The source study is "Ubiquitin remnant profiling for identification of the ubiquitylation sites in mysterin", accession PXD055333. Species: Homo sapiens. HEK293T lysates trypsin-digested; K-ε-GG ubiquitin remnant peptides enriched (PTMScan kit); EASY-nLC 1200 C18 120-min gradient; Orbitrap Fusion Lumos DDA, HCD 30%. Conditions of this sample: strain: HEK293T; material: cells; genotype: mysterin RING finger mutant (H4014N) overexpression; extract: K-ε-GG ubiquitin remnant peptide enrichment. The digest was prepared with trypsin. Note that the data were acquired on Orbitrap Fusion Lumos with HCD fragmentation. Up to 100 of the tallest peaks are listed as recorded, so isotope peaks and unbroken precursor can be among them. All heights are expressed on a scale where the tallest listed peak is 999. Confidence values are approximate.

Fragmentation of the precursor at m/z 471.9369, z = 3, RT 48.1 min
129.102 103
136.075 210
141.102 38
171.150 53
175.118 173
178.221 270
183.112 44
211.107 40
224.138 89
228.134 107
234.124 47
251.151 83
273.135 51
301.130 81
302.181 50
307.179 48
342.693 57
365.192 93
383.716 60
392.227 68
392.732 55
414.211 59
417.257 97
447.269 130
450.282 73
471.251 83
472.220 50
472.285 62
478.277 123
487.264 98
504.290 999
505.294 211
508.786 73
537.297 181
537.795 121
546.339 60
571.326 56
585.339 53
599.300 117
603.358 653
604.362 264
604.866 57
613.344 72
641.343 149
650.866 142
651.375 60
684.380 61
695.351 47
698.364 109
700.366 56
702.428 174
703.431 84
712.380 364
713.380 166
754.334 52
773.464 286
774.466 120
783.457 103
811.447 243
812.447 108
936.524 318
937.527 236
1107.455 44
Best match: LNLHYAVVSK[+114.0429]R 0.99
Molecular formula: C63H104N20O17 | Error: +0.0 ppm | Intensity explained: 76% | From protein: Glutamine--tRNA ligase (QARS1, P47897) | Position in protein: 487-497 | Organism: Homo sapiens
Fragment matches:
ion	m/z
Imm-Y	136.075
y(1)	175.118
b(2)-NH3	211.107
b(2)	228.134
internal LH	251.151
internal HY-CO	273.135
internal HY	301.130
y(4)^2+	302.181
internal NLH	365.192
internal LHY	414.211
y(2)	417.257
a(4)	450.282
b(4)	478.277
y(3)-NH3	487.264
y(3)	504.290
y(3) isotope	505.294
y(8)^2+	537.297
y(8)^2+ isotope	537.795
y(4)	603.358
y(4) isotope	604.362
a(5)	613.344
b(5)	641.343
y(10)^2+	650.866
a(6)	684.380
b(6)-NH3	695.351
y(5)	702.428
y(5) isotope	703.431
b(6)	712.380
b(6) isotope	713.380
y(6)	773.464
y(6) isotope	774.466
a(7)	783.457
b(7)	811.447
b(7) isotope	812.447
y(7)	936.524
y(7) isotope	937.527